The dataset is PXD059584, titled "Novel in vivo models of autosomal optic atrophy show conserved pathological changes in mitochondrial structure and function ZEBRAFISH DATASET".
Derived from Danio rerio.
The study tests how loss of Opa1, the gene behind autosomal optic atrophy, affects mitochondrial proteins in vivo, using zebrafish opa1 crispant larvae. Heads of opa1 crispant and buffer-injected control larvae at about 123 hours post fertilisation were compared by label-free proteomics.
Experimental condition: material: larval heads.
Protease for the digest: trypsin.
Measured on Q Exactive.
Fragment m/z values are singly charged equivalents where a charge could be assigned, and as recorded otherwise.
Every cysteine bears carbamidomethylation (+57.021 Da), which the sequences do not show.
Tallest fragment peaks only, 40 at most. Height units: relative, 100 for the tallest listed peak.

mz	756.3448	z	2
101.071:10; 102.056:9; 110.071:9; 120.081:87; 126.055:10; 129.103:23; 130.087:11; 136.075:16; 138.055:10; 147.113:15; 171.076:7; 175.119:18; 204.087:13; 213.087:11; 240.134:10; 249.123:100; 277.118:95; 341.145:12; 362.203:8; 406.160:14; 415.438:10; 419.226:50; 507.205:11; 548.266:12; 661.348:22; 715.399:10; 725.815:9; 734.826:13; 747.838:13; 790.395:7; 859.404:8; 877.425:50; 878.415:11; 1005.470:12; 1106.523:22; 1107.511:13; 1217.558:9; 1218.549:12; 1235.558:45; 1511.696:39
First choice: FEETQSELEGSQK
ID confidence: secure, 99%
Formula: C63H98N16O27
Calculated mass: 1510.6787 Da
Matched intensity: 74%
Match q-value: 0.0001
Source protein: Myosin-7B (myh7bb, E9QF07)
Protein positions: 1461-1473
Taxon: Danio rerio
Measured neutral mass: 1510.675 Da
Order not shown by the fragments: F1-E2, S11-Q12
Identified fragments:
249.123 → a2
277.118 → b2
120.081 → F immonium
877.425 → y8
419.226 → y4
1235.558 → y11
129.103 → y1-H2O
1106.523 → y10
661.348 → y6
147.113 → y1
406.160 → b3
747.838 → precursor-NH3 2+
548.266 → y5
1005.470 → y9
1218.549 → y11-NH3
507.205 → b4
130.087 → y1-NH3
101.071 → Q immonium
102.056 → E immonium
1217.558 → y11-H2O
859.404 → y8-H2O
362.203 → y3
790.395 → y7